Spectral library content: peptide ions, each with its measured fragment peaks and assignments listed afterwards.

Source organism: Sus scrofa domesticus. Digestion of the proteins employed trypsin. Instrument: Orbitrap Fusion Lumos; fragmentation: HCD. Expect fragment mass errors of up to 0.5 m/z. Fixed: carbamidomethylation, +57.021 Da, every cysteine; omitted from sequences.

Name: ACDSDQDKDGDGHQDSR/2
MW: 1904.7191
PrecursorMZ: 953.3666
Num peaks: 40
227.19 15
243.90 14
262.13 52 y2
263.01 17
501.87 15
549.11 16 b5
597.85 16
614.82 17
631.46 23
642.24 14 y5
643.40 17
657.07 15
661.60 14
680.62 18
699.21 50 y6
706.83 14
712.21 15
759.93 27
775.20 16 b7-NH3
780.29 25 y14++
781.27 14
792.00 29
793.17 15
837.67 22 y15++
838.52 20
871.19 37 y8
872.25 18 y8 isotope
917.89 22 y16++
935.39 16
936.35 34
944.53 100 prec-H2O++
945.46 14
956.11 14
986.33 28 y9
1035.26 42 b9
1036.13 14 b9 isotope
1115.13 15
1207.28 24 b11
1644.54 33 b15
1645.46 17 b15 isotope
Match probability: 0.99

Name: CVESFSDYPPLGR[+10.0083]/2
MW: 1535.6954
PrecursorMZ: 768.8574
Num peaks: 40
133.13 9 a1
199.10 4
232.19 20 a2
260.11 9 b2
262.14 11
263.08 6
290.13 24
291.03 11
344.13 4
361.10 31 a3
362.09 12
365.18 4
378.15 7
379.19 5
389.12 6 b3
493.07 7
521.16 9
522.01 5
549.28 15 y5
595.72 16
606.26 4 b5-NH3
710.69 7
711.34 5
712.32 6 y6
763.32 6
784.44 6
820.02 8
844.63 29
883.92 6
891.47 4
892.85 100
893.58 99
914.39 8 y8
973.05 20
973.83 8
1008.70 13
1148.42 8 y10
1149.47 5 y10 isotope
1277.47 11 y11 or b11-H2O
1278.44 6
Match probability: 0.99